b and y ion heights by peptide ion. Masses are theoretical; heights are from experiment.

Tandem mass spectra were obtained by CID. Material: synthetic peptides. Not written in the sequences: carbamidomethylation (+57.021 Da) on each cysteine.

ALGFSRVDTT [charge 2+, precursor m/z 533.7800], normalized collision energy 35
- [185.128, 170] = b2
- [221.113, 70] = y2
- [242.150, 70] = b3
- [336.140, 30] = y3
- [389.218, 110] = b4
- [413.209, 30] = y7++
- [423.727, 180] = b8++
- [435.209, 40] = y4
- [441.719, 300] = y8++
- [474.251, 999] = b9++
- [476.250, 60] = b5
- [498.261, 160] = y9++
- [591.310, 80] = y5
- [632.352, 110] = b6
- [678.342, 350] = y6
- [731.420, 170] = b7
- [825.410, 110] = y7
- [846.447, 270] = b8
- [882.432, 919] = y8
- [947.495, 210] = b9

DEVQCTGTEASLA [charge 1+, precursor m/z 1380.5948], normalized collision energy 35
- [733.282, 222] = b6
- [749.368, 555] = y8
- [891.351, 333] = b8
- [909.398, 222] = y9
- [1020.394, 999] = b9
- [1037.457, 444] = y10
- [1091.431, 999] = b10
- [1178.463, 444] = b11
- [1291.547, 666] = b12

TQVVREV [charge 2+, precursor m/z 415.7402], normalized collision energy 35
- [230.114, 559] = b2
- [329.182, 200] = b3
- [357.201, 100] = b6++
- [365.216, 40] = y6++
- [403.230, 110] = y3
- [428.250, 30] = b4
- [502.298, 360] = y4
- [584.352, 30] = b5
- [601.367, 999] = y5
- [713.394, 40] = b6